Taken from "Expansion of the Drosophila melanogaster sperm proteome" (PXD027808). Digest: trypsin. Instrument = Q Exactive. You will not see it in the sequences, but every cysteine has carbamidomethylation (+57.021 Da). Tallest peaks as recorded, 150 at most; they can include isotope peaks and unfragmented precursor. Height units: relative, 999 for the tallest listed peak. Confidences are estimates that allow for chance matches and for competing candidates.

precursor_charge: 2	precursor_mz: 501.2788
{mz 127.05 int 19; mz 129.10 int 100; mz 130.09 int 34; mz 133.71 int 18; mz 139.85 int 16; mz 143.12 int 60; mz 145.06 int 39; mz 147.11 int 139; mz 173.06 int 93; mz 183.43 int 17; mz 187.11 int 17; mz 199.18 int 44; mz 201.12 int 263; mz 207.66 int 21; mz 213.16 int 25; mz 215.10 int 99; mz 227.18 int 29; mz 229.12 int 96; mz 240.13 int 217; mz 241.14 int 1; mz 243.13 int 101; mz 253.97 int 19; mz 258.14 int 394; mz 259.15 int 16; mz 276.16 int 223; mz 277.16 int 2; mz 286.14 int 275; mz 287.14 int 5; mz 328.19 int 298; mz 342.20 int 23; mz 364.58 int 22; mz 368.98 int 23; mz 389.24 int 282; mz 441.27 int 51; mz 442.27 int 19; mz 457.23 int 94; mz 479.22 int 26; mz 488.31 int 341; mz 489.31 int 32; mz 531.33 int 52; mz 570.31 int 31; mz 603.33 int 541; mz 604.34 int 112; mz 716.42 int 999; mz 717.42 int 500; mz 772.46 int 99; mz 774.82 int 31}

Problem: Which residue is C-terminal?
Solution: K = lysine.

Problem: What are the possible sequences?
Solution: DGIIDVLEK
Match probability: 0.99
Close rivals: none in contention

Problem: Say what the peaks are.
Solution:
- 147.11: y1
- 276.16: y2
- 389.24: y3
- 488.31: y4
- 603.33: y5
- 716.42: y6
- 173.06: b2
- 286.14: b3
- 129.10: y1-H2O
- 130.09: y1-NH3
- 145.06: a2
- 258.14: a3
- 187.11: int DV-CO
- 199.18: int II-CO
- 201.12: int ID-CO
- 213.16: int VL
- 215.10: int DV
- 227.18: int II
- 229.12: int ID
- 243.13: int LE
- 328.19: int IDV
- 457.23: int DVLE
- 259.15: a3 isotope
- 277.16: y2 isotope
- 287.14: b3 isotope
- 489.31: y4 isotope
- 604.34: y5 isotope
- 717.42: y6 isotope